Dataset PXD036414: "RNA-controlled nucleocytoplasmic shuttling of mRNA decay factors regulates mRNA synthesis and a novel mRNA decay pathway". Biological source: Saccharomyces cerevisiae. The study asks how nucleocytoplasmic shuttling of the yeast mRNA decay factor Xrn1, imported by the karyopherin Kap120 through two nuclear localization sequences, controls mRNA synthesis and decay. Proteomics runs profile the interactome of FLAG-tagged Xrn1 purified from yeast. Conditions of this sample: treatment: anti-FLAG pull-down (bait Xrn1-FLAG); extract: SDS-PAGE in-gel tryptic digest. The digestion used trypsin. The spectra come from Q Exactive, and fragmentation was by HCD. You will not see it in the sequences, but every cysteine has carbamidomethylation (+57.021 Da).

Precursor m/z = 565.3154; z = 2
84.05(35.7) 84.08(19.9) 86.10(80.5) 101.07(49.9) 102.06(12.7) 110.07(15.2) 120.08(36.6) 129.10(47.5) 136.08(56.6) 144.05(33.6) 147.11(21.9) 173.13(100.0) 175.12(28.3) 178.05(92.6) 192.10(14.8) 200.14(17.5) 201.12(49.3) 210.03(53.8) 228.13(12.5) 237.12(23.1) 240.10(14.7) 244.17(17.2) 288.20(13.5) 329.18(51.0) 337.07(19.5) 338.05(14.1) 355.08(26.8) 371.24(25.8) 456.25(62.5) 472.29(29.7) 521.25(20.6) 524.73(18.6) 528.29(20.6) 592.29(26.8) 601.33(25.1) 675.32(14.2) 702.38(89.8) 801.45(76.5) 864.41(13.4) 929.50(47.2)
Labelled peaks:
y1 +R 175.12
y3 +PV 371.24
y4 +T 472.29
y5 +E 601.33
y6 +T 702.38
y7 +V 801.45
y8 +Q 929.50
b2 +SI 201.12
b3 +Q 329.18
y8-18(2+) 456.25
a2 173.13
internal-QV-28 200.14
internal-QV 228.13
Imm-E-18 84.05
Imm-L/I 86.10
Imm-Q 101.07
Imm-E 102.06
Suggested sequence: SIQVTETPVR
Posterior probability: 99%
Modifications: none
Formula: C48H84N14O17
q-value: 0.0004
Protein: Coatomer subunit beta' (SEC27, P41811)
Order not fixed by the main ion series: S1-I2, P8-V9